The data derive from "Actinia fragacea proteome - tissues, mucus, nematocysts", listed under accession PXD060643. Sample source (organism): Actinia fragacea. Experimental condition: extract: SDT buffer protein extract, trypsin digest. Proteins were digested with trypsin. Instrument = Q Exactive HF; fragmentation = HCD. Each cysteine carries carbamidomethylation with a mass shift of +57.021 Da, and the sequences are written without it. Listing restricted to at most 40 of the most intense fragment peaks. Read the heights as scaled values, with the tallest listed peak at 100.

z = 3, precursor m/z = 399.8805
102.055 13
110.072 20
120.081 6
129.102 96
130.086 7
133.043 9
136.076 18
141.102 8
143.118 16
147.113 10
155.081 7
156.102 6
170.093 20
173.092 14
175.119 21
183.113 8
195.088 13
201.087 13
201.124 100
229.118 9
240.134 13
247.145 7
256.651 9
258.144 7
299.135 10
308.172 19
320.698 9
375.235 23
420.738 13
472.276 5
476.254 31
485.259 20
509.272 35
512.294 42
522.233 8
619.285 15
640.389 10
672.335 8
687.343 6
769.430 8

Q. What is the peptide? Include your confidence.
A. DIEAEKHSIR
ID confidence: 99%
Alternative assignments: none found

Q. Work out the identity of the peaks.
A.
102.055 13 immonium E
110.072 20 immonium H
120.081 6 ?
129.102 96 ?
130.086 7 ?
133.043 9 ?
136.076 18 ?
141.102 8 ?
143.118 16 ?
147.113 10 ?
155.081 7 ?
156.102 6 ?
170.093 20 ?
173.092 14 internal EA-CO
175.119 21 y1
183.113 8 ?
195.088 13 ?
201.087 13 internal EA
201.124 100 a2
229.118 9 b2
240.134 13 internal EK-H2O
247.145 7 ?
256.651 9 y4++
258.144 7 internal EK
299.135 10 ?
308.172 19 ?
320.698 9 y5++
375.235 23 y3
420.738 13 y7++
472.276 5 ?
476.254 31 y8-H2O++
485.259 20 y8++
509.272 35 ?
512.294 42 y4
522.233 8 ?
619.285 15 ?
640.389 10 y5
672.335 8 ?
687.343 6 ?
769.430 8 y6

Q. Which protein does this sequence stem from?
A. Rootletin-like isoform X1 (LOC116290534, A0A6P8HCS5, Actinia tenebrosa), residues 821 to 830.